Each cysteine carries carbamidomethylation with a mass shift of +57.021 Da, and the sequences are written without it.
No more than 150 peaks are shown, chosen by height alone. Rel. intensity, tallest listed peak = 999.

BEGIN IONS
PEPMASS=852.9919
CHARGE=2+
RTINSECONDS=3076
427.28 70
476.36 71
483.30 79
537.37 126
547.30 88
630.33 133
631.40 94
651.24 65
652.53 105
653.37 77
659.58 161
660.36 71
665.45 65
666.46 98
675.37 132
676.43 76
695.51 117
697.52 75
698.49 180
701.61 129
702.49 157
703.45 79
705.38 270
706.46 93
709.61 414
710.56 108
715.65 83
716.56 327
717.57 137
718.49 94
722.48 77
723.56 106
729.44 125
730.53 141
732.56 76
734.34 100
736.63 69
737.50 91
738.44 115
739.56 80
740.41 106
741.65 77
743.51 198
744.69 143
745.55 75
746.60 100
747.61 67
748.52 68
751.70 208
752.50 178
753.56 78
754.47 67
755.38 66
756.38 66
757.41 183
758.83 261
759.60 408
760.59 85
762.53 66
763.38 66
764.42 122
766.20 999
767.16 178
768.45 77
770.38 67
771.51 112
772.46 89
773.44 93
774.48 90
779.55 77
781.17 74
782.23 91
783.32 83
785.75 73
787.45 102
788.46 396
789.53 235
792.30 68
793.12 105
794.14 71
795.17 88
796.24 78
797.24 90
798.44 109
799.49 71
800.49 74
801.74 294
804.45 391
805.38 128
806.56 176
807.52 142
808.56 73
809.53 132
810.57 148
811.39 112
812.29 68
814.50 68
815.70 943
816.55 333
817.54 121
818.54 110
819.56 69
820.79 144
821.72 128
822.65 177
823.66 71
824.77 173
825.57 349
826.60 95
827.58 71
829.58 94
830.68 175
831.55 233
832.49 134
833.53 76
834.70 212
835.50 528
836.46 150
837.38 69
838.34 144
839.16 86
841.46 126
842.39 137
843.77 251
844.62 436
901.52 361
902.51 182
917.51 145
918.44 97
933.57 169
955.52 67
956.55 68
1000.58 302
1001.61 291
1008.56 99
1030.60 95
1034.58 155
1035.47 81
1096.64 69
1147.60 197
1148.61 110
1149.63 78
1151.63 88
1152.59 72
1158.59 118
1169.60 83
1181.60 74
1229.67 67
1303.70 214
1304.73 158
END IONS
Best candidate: AKYLAQIIVM(+15.99)GVQVVG
ID confidence: 99%
Alternative assignments: none
Modified residues: oxidation on M10 | Molecular formula: C78H133N19O21S | Error: +2.8 ppm | Bonds covered: 11 of 15 | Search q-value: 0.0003 | Precursor neutral mass: 1703.969 Da
Ion assignments: b4 (476.36); y5-H2O (483.30); b5 (547.30); b6 (675.37); b6 isotope (676.43); y7 (705.38); y7 isotope (706.46); b13 2+ (716.56); b14 2+ (766.20); b7-H2O (770.38); b7-NH3 (771.51); b7 (788.46); b7 isotope (789.53); y8 (804.45); y8 isotope (805.38); b15 2+ (815.70); b8 (901.52); b8 isotope (902.51); y9 (917.51); y9 isotope (918.44); b9 (1000.58); y10 (1030.60); b10 (1147.60); b10 isotope (1148.61); y11 (1158.59); y12 (1229.67); b12 (1303.70); b12 isotope (1304.73)

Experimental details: The sample: run type: standard; material: synthetic tryptic peptide pool. Acquisition: CID on Orbitrap Fusion ETD. Fragment tolerance: 0.5 m/z. These are synthetic peptides, not a digest.